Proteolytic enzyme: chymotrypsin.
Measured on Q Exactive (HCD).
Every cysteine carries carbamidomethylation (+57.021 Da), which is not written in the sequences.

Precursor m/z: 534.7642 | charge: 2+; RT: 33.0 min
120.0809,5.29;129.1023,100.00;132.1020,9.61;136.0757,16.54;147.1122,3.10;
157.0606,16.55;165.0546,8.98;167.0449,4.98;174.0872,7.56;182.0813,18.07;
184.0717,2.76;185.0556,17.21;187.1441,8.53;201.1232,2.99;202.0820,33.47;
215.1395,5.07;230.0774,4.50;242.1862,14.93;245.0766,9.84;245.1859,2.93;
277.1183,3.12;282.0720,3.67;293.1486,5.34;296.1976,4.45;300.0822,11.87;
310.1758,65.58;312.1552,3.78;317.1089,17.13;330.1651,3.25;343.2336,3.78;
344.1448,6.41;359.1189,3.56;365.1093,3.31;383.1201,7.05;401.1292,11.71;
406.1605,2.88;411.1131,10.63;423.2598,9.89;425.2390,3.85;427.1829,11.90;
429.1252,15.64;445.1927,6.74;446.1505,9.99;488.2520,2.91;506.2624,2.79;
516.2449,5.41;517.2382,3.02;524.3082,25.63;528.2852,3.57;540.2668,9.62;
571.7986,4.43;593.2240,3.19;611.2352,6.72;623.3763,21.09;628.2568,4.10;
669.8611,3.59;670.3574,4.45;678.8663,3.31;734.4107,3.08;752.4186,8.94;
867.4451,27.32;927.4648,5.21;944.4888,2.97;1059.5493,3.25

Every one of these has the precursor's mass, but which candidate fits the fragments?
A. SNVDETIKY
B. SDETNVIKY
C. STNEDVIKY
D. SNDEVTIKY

The answer is SNDEVTIKY, option D. Matched fragment ions of the b and y series: 6 for A, 3 for B, 3 for C and 10 for D.

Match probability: 99%
Annotated peaks:
y2+: 310.18
b2+: 202.08
y7+: 867.45
y4+: 524.31
y5+: 623.38
y1+: 182.08
b2-NH3+: 185.06
b3+: 317.11
Imm-Y: 136.08
b4-NH3+: 429.13
internal IK: 242.19
b3-NH3+: 300.08
b4+: 446.15
y3+: 423.26
internal DE: 245.08
y6+: 752.42
internal TI-CO: 187.14
a2+: 174.09
internal DEVT: 445.19
internal DEV: 344.14
y2-NH3+: 293.15
internal TI: 215.14
internal ND: 230.08
b6-H2O+: 628.26
internal EVT-H2O: 312.16
internal TIK: 343.23
internal NDE: 359.12
internal EVT: 330.17
y6-H2O+: 734.41
internal VT: 201.12
b2-H2O+: 184.07